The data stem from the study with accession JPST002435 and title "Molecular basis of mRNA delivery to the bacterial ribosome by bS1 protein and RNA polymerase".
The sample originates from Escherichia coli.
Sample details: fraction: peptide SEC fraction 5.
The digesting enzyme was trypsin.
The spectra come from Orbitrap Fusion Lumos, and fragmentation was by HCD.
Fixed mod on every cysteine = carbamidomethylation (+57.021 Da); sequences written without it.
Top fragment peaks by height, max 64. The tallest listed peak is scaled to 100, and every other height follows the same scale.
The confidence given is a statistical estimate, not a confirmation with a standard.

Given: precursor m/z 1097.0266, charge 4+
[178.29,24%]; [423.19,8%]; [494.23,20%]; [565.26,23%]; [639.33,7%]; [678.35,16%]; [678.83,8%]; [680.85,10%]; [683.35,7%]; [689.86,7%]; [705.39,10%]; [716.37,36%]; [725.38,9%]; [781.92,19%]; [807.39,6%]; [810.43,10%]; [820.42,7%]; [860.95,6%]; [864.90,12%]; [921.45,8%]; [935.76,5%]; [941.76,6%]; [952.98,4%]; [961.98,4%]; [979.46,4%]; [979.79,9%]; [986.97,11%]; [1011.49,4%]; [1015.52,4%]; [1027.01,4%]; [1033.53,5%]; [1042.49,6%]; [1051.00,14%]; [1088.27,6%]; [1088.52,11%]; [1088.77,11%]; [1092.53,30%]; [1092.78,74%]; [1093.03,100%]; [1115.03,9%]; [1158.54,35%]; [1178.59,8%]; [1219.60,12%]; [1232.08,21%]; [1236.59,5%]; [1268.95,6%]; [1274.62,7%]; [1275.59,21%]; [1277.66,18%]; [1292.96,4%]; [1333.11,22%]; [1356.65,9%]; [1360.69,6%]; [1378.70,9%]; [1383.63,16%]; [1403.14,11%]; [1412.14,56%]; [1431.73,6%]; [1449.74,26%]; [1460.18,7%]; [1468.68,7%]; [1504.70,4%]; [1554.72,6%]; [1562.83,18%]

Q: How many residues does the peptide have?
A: Its length is 40 residues.

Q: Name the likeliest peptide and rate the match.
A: [Gln->pyro-Glu]-QVDPAALTVHYVTALGTDSFSQQMLDAWHGENVDTSLTQR [confident, 99%]

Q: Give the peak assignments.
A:
- 705.39: y6
- 820.42: y7
- 1033.53: y9
- 1219.60: y11
- 1356.65: y12
- 678.83: y12²⁺
- 807.39: y14²⁺
- 864.90: y15²⁺
- 921.45: y16²⁺
- 986.97: y17²⁺
- 1051.00: y18²⁺
- 1115.03: y19²⁺
- 1158.54: y20²⁺
- 1232.08: y21²⁺
- 1275.59: y22²⁺
- 1333.11: y23²⁺
- 1383.63: y24²⁺
- 1412.14: y25²⁺
- 941.76: y25³⁺
- 1468.68: y26²⁺
- 979.46: y26³⁺
- 1554.72: y28²⁺
- 1236.59: y33³⁺
- 423.19: b4
- 494.23: b5
- 565.26: b6
- 678.35: b7
- 1015.52: b10
- 1178.59: b11
- 1277.66: b12
- 639.33: b12²⁺
- 1378.70: b13
- 689.86: b13²⁺
- 1449.74: b14
- 725.38: b14²⁺
- 1562.83: b15
- 781.92: b15²⁺
- 810.43: b16²⁺
- 860.95: b17²⁺
- 961.98: b19²⁺
- 1042.49: y18-NH3²⁺
- 1403.14: y25-H2O²⁺
- 1460.18: y26-NH3²⁺
- 1360.69: b13-H2O
- 680.85: b13-H2O²⁺
- 1431.73: b14-H2O
- 716.37: b14-H2O²⁺
- 952.98: b19-H2O²⁺
- 1027.01: b20-NH3²⁺
- 1092.53: prec-H2O⁴⁺
- 1092.78: prec-NH3⁴⁺
- 979.79: y26³⁺ 13C
- 1093.03: prec-NH3⁴⁺ 13C

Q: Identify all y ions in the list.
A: y6, y7, y9, y11, y12, y14, y15, y16, y17, y18, y19, y20, y21, y22, y23, y24, y25, y26, y28 and y33.

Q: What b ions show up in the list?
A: b4, b5, b6, b7, b10, b11, b12, b13, b14, b15, b16, b17 and b19.